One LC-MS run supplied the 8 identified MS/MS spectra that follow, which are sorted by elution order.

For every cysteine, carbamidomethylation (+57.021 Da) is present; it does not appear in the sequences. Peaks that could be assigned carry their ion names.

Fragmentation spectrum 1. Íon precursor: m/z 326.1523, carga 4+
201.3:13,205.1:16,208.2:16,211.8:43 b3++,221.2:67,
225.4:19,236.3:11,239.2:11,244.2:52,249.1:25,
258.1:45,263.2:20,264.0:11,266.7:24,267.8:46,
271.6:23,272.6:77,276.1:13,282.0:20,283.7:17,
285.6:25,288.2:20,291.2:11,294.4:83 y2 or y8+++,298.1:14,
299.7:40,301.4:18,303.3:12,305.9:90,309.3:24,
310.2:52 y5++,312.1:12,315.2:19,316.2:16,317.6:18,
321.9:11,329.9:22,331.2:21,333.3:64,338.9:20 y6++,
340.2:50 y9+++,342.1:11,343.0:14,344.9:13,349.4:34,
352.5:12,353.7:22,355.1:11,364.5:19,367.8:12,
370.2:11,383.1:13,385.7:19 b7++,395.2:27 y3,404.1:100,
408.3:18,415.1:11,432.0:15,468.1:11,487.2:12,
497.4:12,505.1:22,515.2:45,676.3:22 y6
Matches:
  HM[Oxidation]HGFGSHTFK [0.99]
Molecular formula: C58H80N18O15S; Intensity explained: 19%; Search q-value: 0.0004

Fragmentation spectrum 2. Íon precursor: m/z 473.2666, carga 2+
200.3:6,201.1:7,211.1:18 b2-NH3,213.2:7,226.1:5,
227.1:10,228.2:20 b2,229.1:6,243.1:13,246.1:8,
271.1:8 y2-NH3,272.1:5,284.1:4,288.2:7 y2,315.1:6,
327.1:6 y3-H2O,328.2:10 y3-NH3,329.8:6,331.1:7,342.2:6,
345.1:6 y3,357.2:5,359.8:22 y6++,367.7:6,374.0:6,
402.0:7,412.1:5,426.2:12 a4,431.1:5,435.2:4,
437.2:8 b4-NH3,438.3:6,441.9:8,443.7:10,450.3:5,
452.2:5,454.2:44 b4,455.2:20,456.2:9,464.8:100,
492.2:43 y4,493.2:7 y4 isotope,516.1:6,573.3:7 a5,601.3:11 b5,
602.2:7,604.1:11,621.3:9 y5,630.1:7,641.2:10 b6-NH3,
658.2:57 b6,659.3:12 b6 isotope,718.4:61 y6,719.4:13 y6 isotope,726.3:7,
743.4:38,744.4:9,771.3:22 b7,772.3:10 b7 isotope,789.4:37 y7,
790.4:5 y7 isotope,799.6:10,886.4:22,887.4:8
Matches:
  RAPEFGIR [0.99]
Molecular formula: C42H68N14O11; Intensity explained: 53%; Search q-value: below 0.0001

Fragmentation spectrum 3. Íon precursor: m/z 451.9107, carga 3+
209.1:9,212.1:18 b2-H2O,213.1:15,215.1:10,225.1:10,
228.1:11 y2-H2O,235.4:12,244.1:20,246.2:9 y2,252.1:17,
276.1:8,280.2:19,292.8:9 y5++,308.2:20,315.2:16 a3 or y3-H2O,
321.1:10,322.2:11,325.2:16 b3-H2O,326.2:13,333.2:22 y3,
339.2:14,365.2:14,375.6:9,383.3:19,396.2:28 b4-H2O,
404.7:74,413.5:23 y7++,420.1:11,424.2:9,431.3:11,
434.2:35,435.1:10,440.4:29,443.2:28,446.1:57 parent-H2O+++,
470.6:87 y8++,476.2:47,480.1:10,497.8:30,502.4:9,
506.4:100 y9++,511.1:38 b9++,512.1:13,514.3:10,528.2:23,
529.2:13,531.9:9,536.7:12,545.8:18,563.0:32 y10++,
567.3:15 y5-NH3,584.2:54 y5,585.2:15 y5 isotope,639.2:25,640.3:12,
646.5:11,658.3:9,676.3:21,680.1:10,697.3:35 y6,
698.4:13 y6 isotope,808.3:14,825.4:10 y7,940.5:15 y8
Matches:
  QTLADQINHSVK [0.99]
Molecular formula: C57H96N18O20; Intensity explained: 46%; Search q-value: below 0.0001

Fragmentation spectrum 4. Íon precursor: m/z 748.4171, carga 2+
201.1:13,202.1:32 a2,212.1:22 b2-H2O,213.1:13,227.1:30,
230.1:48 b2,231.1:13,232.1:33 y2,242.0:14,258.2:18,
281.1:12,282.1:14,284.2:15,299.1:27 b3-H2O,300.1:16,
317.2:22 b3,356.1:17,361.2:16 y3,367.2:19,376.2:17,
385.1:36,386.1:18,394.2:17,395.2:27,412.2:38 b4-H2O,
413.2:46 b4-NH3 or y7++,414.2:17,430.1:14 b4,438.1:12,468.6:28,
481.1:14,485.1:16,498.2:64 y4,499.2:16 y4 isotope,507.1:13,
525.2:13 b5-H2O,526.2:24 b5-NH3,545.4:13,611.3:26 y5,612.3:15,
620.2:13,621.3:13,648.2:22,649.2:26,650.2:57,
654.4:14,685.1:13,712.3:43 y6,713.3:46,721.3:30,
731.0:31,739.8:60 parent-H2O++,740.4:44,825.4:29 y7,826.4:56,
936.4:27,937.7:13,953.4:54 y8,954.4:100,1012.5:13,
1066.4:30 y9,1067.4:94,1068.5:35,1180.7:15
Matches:
  QTSIIQLTIHEGR [0.99]
Molecular formula: C64H110N20O21; Intensity explained: 37%; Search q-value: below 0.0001

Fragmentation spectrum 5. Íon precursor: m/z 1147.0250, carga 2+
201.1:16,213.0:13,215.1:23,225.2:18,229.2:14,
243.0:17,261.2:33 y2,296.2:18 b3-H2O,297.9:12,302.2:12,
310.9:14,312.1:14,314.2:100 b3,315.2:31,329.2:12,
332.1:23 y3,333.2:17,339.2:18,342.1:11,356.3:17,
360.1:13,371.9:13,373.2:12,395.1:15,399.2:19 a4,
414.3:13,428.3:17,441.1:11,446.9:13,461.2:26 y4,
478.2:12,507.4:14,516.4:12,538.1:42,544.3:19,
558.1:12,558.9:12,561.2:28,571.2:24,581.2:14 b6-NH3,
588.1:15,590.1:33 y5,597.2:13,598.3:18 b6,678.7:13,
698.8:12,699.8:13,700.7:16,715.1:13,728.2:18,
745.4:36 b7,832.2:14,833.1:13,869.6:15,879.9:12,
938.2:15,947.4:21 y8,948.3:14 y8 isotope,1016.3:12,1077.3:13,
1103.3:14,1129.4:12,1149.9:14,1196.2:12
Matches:
  AIEINGFEDDLEDLEEEAKN [0.90]
Molecular formula: C97H149N23O41; Intensity explained: 31%; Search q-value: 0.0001

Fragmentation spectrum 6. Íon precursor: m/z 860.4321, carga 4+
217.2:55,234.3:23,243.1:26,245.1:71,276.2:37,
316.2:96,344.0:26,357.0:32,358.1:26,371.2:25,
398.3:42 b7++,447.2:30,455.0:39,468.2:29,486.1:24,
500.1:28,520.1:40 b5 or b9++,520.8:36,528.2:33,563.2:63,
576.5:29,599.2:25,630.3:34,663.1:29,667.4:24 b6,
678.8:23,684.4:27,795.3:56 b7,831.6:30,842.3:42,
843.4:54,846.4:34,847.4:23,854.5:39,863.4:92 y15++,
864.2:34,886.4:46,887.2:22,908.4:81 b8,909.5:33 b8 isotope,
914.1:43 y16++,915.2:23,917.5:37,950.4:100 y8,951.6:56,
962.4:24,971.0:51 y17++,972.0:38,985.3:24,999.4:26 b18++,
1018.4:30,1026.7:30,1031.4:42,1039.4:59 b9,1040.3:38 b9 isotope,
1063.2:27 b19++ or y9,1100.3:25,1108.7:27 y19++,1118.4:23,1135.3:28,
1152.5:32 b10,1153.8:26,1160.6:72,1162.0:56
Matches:
  ATHPLFQIMLAFQNTPDAELHLPDM[Oxidation]ESSLR [0.90]
Molecular formula: C152H236N40O47S2; Intensity explained: 31%; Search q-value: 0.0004

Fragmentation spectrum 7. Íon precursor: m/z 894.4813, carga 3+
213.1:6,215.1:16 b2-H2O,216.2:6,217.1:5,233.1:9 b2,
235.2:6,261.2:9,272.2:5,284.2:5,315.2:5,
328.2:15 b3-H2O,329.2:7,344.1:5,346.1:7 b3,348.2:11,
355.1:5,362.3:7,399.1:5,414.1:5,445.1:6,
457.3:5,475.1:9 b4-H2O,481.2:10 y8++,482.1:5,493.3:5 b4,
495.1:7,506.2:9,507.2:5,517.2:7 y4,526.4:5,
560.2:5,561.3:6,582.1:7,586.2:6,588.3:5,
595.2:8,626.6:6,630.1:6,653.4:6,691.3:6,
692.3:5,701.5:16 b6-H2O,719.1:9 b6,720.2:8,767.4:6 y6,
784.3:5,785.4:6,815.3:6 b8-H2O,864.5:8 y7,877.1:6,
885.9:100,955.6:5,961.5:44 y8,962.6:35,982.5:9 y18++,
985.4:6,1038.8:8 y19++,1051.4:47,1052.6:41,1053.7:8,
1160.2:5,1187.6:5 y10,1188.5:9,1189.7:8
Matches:
  MTLFLIGGSENTETLLPPHLQLEK [0.90]
Molecular formula: C121H197N29O37S; Intensity explained: 28%; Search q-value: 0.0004

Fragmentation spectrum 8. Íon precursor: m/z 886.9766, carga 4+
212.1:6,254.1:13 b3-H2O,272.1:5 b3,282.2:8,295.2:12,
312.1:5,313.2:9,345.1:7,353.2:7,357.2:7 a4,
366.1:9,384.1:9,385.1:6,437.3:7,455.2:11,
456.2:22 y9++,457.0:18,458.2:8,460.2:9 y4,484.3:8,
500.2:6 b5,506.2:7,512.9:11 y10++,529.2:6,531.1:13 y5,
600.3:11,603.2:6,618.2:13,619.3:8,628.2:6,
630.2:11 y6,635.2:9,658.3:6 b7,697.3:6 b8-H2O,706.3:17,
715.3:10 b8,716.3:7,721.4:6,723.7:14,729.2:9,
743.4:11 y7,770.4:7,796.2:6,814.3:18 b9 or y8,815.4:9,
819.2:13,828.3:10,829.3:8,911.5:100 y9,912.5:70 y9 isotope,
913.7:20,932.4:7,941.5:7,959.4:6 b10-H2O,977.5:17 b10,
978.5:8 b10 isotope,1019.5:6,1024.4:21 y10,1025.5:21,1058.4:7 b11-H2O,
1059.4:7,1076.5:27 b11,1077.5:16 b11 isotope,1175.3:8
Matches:
  VTALDSAGVYVPGGTAAYPSSVLMNVIPALVAGVER [0.90]
Molecular formula: C159H258N40O49S; Intensity explained: 53%; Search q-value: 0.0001

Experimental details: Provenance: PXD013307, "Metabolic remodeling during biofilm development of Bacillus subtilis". The sample derives from Bacillus subtilis subsp. subtilis NCIB 3610 = ATCC 6051 = DSM 10. The peptides result from digestion with trypsin. Acquired with HCD fragmentation. The fragment scans are low resolution (about ±0.5 m/z).